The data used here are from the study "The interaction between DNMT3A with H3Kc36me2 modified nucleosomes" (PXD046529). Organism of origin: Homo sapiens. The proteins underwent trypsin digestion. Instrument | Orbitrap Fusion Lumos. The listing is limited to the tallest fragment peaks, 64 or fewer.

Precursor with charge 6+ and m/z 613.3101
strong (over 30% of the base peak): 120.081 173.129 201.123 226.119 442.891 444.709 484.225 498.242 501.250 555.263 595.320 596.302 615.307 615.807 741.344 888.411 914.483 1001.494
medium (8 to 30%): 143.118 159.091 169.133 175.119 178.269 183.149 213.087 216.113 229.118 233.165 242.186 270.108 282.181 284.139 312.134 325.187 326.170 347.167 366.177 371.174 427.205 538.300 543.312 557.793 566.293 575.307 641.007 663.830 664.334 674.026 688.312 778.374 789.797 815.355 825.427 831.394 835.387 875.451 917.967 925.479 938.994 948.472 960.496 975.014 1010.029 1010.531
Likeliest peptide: VTVEHPDKLEEKFPQVAATGDGPDIIFWAHD(cam)R
Confidence in the match: 0.65
Other contenders: VTVEHPDKLEEKFPQVAATGDGPDIIFWAH(cam)DR (confidence 0.10); other (confidence 0.25)
Peak labels for the first candidate: 888.411 [y6], 741.344 [y5], 501.250 [y7^2], 442.891 [y10^3], 201.123 [b2], 444.709 [y6^2], 555.263 [y4], 1001.494 [y7], 615.807 [y9^2+i], 173.129 [a2], 615.307 [y9^2], 484.225 [y3], 226.119 [PQ internal], 120.081 [F immonium], 213.087 [PD internal], 664.334 [y10^2+i], 557.793 [y8^2], 371.174 [y5^2], 325.187 [PQV internal], 663.830 [y10^2], 270.108 [DGP internal], 1010.531 [b18^2+i], 566.293 [b5], 938.994 [b16^2], 175.119 [y1], 326.170 [PDI internal], 159.091 [W immonium], 778.374 [b7], 1010.029 [b18^2], 229.118 [VE internal], 366.177 [VEH internal], 282.181 [b3-H2O], 242.186 [KL internal], 538.300 [a5], 347.167 [y2], 825.427 [b14^2]